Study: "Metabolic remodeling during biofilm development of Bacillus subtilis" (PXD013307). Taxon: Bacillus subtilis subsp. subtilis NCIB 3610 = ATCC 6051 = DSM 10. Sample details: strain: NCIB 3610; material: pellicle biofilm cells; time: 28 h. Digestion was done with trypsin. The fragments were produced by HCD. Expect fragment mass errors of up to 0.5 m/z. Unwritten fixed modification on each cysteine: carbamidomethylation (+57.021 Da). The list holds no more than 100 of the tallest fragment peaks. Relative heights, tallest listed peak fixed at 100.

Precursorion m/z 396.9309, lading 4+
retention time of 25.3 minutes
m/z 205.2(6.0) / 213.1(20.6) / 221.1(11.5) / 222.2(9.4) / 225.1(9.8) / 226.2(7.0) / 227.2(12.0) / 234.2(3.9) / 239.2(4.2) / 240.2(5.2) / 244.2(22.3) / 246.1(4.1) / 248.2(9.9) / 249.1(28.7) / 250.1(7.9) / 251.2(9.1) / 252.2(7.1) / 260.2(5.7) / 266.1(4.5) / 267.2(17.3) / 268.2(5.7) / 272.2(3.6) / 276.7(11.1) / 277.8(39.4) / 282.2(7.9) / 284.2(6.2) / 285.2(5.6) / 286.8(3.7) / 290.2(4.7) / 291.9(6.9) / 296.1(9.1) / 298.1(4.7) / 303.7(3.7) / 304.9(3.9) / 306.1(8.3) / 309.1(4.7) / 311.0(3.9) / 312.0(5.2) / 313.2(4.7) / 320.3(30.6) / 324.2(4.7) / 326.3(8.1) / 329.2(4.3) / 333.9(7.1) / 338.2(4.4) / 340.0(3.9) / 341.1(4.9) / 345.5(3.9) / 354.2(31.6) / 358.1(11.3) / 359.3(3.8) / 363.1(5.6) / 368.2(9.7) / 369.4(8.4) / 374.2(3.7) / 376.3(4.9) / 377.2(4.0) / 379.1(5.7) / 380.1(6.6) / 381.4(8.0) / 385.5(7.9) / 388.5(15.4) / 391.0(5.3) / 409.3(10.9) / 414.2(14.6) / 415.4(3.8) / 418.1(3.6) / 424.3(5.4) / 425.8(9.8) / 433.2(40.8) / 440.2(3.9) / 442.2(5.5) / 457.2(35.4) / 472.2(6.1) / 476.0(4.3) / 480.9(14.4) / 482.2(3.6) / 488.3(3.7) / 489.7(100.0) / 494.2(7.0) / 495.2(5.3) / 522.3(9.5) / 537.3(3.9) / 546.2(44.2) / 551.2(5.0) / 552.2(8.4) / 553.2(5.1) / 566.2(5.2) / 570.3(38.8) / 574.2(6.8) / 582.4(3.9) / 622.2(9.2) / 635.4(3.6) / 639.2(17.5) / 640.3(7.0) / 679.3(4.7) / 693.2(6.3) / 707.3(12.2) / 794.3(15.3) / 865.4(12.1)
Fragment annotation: 244.2 -> y2 +PK; 248.2 -> y4 2+ +HN; 552.2 -> y5 +G; 276.7 -> y5 2+; 639.2 -> y6 +S; 320.3 -> y6 2+; 267.2 -> b2 +EH; 414.2 -> b3 +F; 249.1 -> b2-H2O; 415.4 -> b3 isotope; 640.3 -> y6 isotope
Best hit: EHFWNTMSGHNPK
Confidence in the match: 99%
Molecular formula: C70H97N21O20S
Explained intensity: 16%
From protein: Uncharacterized protein YoeB (yoeB, O34841)
Location: 44-56
Organism: Bacillus subtilis